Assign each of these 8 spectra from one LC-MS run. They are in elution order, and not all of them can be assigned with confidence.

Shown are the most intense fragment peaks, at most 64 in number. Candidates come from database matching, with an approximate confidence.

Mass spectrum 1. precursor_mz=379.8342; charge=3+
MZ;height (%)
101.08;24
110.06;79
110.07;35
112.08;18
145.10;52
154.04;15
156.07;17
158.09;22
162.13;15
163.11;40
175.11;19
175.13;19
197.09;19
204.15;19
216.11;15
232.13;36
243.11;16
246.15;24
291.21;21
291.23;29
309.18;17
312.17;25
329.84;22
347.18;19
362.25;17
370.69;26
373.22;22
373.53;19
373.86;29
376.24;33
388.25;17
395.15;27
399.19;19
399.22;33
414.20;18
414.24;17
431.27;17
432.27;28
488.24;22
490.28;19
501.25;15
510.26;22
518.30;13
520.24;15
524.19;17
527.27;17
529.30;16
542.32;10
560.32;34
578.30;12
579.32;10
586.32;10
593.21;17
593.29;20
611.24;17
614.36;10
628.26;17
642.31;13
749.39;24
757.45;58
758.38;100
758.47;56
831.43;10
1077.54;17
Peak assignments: none
Assignment: not identified

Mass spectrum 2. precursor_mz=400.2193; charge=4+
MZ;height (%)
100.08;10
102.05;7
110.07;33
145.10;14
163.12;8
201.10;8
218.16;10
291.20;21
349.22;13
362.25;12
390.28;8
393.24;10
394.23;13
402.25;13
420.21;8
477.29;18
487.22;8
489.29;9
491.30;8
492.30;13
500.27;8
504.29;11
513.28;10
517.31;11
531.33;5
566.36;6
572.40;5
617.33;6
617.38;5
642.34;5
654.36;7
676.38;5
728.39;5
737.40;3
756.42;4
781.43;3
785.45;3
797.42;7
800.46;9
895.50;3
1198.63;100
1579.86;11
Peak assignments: none
Assignment: no peptide assigned

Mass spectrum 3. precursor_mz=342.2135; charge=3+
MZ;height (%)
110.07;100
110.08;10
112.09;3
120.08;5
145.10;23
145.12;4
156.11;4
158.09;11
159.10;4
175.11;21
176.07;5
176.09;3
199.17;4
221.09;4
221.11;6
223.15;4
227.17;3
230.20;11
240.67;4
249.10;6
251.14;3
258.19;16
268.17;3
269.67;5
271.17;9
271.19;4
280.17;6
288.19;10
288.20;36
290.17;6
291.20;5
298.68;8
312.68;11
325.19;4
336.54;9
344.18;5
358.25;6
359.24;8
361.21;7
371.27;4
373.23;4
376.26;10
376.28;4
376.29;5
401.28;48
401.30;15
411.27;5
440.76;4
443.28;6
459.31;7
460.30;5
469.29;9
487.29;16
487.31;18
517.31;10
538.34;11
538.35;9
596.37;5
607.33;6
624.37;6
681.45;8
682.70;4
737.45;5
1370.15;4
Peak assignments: 288.20 y2+, 401.28 y3+, 538.35 y4+, 269.67 y4++, 258.19 b1+, 359.24 b2+, 487.29 b3+, 624.37 b4+, 312.68 b4++, 737.45 b5+, 325.19 y5-NH3++, 469.29 b3-H2O+, 607.33 b4-NH3+, 230.20 a1+, 459.31 a3+, 336.54 parent-NH3+++, 112.09 immonium R-NH3
Assignment: (itraq4)-LTQHLLR [0.60]

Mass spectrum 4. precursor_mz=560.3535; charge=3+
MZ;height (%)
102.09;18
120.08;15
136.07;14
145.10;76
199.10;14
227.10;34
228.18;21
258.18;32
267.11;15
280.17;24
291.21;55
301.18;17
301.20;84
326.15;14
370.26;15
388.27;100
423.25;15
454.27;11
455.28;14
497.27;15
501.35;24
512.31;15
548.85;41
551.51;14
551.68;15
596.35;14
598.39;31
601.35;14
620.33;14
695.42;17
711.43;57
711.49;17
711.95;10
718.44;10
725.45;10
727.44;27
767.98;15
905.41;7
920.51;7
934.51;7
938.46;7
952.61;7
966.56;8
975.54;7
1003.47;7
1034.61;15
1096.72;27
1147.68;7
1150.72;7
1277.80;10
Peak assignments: 291.21 y1+, 388.27 y2+, 501.35 y3+, 727.44 y5+, 1096.72 y7+, 548.85 y7++, 598.39 y8++, 711.43 y10++, 952.61 b6+, 596.35 int PK(itraq4)PE, 695.42 int PEVPK(itraq4)
Assignment: (itraq4)-IPEVPK(itraq4)PELPK(itraq4) [0.80] or (itraq4)-VPEIPK(itraq4)PELPK(itraq4) [0.10]
More than one peptide fits the precursor and some of the fragments.

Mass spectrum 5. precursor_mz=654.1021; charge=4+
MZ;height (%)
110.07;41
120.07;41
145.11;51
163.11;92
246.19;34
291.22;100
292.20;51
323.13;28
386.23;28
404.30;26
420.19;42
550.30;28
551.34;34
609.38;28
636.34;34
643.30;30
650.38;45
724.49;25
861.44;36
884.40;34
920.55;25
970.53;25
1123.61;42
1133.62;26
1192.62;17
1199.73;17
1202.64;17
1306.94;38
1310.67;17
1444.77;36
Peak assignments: none
Assignment: unidentified

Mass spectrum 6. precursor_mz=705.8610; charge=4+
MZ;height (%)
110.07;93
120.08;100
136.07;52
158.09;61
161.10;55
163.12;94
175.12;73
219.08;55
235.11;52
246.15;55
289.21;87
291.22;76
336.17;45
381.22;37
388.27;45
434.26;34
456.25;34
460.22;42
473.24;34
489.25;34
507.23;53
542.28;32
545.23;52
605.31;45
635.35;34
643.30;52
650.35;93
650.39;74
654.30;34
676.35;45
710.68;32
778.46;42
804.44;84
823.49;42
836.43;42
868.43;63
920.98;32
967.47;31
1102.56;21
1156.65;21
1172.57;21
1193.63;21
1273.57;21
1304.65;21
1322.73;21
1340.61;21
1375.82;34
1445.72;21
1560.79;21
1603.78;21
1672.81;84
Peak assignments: none
Assignment: not identified

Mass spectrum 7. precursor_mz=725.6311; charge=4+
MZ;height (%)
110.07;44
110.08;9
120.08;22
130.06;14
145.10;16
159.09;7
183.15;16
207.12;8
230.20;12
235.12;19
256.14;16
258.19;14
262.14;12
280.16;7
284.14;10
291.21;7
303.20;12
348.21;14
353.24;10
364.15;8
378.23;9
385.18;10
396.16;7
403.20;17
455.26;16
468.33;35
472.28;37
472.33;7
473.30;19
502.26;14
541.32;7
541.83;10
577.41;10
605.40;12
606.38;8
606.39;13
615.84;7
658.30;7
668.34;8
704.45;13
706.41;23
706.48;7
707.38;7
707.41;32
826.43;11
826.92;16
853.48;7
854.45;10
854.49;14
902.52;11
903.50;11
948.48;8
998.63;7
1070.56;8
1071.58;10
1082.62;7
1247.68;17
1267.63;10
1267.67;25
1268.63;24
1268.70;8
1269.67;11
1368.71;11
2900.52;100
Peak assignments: none
Assignment: no peptide assigned

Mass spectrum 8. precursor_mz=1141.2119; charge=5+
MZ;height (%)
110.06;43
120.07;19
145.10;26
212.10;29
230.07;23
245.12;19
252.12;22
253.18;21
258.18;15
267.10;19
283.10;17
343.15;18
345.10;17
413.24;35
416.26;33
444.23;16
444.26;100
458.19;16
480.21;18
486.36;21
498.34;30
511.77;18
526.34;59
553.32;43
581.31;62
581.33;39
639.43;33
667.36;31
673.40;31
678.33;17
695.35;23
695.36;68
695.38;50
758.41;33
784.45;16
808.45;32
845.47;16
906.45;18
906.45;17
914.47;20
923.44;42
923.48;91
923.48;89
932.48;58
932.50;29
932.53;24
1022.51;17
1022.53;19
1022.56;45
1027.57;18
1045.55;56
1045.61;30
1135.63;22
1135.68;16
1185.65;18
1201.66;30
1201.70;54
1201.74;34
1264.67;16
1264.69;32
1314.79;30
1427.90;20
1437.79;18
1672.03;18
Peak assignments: none
Assignment: unknown

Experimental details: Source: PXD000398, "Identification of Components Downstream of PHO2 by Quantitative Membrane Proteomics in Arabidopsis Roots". The origin of the sample is Arabidopsis thaliana. The study searched for proteins downstream of the ubiquitin-conjugating enzyme PHO2 in Arabidopsis roots. It used iTRAQ-labelled quantitative membrane proteomics, comparing wild type and the pho2 mutant under two phosphate growth conditions, with SCX-fractionated replicate sets. Experimental condition: material: root; fraction: SCX fraction 48. enzyme=trypsin. Recorded on TripleTOF 5600.